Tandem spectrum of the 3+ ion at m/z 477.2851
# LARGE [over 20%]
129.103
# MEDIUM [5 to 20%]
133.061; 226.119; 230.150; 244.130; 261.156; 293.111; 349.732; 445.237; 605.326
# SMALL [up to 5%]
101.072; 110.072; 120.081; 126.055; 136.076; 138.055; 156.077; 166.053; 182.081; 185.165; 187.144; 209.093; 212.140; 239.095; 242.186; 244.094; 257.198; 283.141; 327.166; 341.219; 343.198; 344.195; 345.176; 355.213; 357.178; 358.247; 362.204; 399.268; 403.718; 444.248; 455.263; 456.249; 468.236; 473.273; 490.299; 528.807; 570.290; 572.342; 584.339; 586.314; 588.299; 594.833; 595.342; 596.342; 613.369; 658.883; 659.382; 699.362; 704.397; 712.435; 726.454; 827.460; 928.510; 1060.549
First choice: LKKDQLVDKTKN
Certainty: 0.99
Modifications: none
Chemical formula: C62H112N18O20
Theoretical neutral mass: 1428.8300 Da
Error: +2.4 ppm
Share of listed intensity explained: 32%
Backbone bonds with an ion: 10 of 11
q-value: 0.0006
From protein: Ketol-acid reductoisomerase (NADP(+)) (ilvC, A0A0K2G8M2)
Neutral mass: 1428.833 Da
Identified fragments: 101.072 imm(Q), 133.061 y_1, 242.186 b_2, 244.130 y_2-NH3, 261.156 y_2, 341.219 int QLV, 343.198 int VDK, 344.195 y_3-H2O, 345.176 y_3-NH3, 355.213 b_6-NH3++, 357.178 int DQL, 358.247 int KTK, 362.204 y_3, 444.248 int VDKT, 456.249 int DQLV, 473.273 y_8++, 490.299 y_4, 586.314 y_10-NH3++, 588.299 y_5-NH3, 594.833 y_10++, 596.342 b_5-NH3, 605.326 y_5, 613.369 b_5, 658.883 y_11++, 659.382 y_11++ isotope, 704.397 y_6, 726.454 b_6, 928.510 y_8-NH3

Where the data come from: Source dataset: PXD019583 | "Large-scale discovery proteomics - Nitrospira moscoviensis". The material is from Nitrospira moscoviensis. Digested with chymotrypsin. Spectrometer: Q Exactive.